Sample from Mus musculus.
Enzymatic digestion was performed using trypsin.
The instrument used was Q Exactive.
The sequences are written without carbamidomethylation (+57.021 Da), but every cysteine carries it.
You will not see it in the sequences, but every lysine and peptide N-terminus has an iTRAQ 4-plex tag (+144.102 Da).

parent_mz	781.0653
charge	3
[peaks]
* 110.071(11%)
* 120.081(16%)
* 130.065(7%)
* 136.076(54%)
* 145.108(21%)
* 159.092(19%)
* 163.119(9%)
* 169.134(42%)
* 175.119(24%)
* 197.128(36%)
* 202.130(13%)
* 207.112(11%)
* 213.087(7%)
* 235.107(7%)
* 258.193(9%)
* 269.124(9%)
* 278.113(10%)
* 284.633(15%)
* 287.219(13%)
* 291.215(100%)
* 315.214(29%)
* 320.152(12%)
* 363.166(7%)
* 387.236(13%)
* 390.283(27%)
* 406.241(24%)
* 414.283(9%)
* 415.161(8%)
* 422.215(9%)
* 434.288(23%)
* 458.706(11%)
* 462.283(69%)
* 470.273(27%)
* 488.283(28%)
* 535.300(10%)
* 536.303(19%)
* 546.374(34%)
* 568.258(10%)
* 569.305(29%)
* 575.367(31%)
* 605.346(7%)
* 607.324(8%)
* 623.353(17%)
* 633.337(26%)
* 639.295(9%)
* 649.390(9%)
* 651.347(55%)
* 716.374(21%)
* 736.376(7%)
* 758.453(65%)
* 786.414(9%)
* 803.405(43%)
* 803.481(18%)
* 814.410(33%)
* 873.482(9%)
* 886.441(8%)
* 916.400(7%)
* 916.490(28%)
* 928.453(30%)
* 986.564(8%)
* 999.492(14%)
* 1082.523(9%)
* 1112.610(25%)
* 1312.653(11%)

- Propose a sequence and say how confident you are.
  LETYYNATEPVISFYDK - 99%

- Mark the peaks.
  F immonium: 120.081
Y immonium: 136.076
tag ion: 145.108
PV-CO internal: 169.134
PV internal: 197.128
SF-CO internal: 207.112
SF internal: 235.107
b1: 258.193
YN internal: 278.113
y1: 291.215
b2: 387.236
y2: 406.241
b3-H2O: 470.273
b3: 488.283
y3: 569.305
a4: 623.353
b4-H2O: 633.337
b4: 651.347
y4: 716.374
a5: 786.414
y5: 803.405
b5: 814.410
y6: 916.490
b6: 928.453
b7: 999.492
b8-H2O: 1082.523
y8: 1112.610